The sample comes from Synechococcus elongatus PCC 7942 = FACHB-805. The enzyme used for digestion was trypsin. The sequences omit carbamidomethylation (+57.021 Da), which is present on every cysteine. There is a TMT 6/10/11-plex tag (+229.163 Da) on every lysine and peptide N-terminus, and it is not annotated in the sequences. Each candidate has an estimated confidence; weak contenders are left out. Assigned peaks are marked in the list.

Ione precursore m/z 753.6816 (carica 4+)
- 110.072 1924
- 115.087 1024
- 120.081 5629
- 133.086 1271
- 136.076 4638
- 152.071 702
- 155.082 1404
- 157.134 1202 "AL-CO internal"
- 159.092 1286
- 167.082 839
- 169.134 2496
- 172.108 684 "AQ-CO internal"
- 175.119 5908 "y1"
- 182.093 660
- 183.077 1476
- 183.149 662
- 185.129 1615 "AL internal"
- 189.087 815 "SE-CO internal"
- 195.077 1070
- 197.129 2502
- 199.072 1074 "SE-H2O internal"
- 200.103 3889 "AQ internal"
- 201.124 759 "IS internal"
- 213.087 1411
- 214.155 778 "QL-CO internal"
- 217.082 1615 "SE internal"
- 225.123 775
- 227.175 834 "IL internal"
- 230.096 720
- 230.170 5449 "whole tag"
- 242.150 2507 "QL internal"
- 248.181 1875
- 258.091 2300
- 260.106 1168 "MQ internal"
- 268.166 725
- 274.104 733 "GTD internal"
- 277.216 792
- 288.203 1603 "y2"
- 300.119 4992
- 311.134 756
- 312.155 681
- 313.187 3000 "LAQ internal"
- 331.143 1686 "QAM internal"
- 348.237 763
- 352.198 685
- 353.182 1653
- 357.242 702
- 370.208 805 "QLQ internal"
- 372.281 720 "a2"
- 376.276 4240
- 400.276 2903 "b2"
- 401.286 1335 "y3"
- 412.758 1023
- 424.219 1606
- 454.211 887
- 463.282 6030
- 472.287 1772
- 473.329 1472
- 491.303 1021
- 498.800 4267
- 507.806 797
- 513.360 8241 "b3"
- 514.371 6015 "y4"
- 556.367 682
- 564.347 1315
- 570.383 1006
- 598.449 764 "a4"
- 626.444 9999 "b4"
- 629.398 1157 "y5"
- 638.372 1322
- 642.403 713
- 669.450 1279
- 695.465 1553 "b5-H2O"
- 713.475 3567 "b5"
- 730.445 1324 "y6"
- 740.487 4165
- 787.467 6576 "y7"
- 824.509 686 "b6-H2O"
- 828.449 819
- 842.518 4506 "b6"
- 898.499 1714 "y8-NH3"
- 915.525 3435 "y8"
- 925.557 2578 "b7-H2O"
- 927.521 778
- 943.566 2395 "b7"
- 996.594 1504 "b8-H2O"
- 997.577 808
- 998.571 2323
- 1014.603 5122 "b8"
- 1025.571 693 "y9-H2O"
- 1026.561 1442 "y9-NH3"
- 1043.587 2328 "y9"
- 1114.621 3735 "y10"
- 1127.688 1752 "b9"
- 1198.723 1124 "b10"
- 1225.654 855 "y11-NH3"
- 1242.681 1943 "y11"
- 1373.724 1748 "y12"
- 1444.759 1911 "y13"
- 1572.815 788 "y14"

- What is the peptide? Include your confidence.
  GILISETALAQLQAMQAQQGTDLLLR
Estimated probability: 0.90
Competing matches: -

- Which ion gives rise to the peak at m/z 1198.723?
  The peak at m/z 1198.723 is b10: the first 10 residues (GILISETALA), charge 1+.

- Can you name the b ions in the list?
  b2, b3, b4, b5, b6, b7, b8, b9 and b10.